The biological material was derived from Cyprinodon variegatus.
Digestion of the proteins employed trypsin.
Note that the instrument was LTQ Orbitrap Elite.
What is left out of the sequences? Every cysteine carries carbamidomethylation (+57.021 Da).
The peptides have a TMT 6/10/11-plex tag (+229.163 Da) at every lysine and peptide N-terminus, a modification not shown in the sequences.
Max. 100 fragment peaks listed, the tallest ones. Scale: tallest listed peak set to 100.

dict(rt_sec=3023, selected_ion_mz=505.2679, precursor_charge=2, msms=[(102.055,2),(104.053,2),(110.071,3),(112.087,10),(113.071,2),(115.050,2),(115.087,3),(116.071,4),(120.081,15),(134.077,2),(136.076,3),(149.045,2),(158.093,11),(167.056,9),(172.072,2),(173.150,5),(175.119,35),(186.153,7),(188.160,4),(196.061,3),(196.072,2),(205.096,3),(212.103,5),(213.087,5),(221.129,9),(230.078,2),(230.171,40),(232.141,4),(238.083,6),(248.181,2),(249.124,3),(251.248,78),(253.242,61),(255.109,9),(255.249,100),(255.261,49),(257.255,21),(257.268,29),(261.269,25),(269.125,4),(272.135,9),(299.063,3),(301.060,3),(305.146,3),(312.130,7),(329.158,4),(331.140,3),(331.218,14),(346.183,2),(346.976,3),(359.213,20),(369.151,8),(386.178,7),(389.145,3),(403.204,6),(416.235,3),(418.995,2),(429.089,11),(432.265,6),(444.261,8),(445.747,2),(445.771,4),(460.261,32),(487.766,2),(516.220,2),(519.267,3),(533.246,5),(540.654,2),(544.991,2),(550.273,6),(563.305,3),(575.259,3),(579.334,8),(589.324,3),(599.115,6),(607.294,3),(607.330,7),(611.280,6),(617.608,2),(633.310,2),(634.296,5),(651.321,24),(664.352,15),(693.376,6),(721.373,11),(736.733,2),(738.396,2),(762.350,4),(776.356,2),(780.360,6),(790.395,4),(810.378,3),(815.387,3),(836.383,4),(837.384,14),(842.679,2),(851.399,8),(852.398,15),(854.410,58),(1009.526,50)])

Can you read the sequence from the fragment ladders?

At charge 2+, a precursor m/z of 505.2679 gives a neutral mass of 1008.521 Da.

Starting from water plus a proton (19.018), the y series reads from the C-terminus:
y1 175.119: +156.101 = R
y3 346.183: +171.064 = possibly G + N
y4 403.204: +57.021 = G
y5 550.273: +147.069 = F
y6 651.321: +101.048 = T
Difference between MH+ and the last y ion: 358.21 = E with the terminal +229.16

b series, N-terminal residue first, counted from a proton (1.007):
b1 359.213: +358.206 = E with the terminal +229.16
b2 460.261: +101.048 = T
b3 607.330: +147.069 = F
b4 664.352: +57.022 = G
b5 721.373: +57.021 = G
The last b ion falls 270.14 short of MH+ minus water, which corresponds to possibly N + R

The complement of y 175.119 lies 114.04 from b 721.373: N

This spectrum was matched to ETFGGNR, which has a computed mass of 1008.519 Da.

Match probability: 99%
Peak assignments:
  1009.526 parent
  230.171 whole tag
  175.119 y1
  460.261 b2
  651.321 y6
  359.213 b1
  120.081 imm(F)
  664.352 b4
  331.218 a1
  721.373 b5
  158.093 y1-NH3
  112.087 imm(R-NH3)
  272.135 y2-NH3
  579.334 a3
  607.330 b3
  386.178 y4-NH3
  403.204 y4
  550.273 y5
  693.376 a5
  432.265 a2
  634.296 y6-NH3
  533.246 y5-NH3
  329.158 y3-NH3
  589.324 b3-H2O
  633.310 y6-H2O
  102.055 imm(E)
  346.183 y3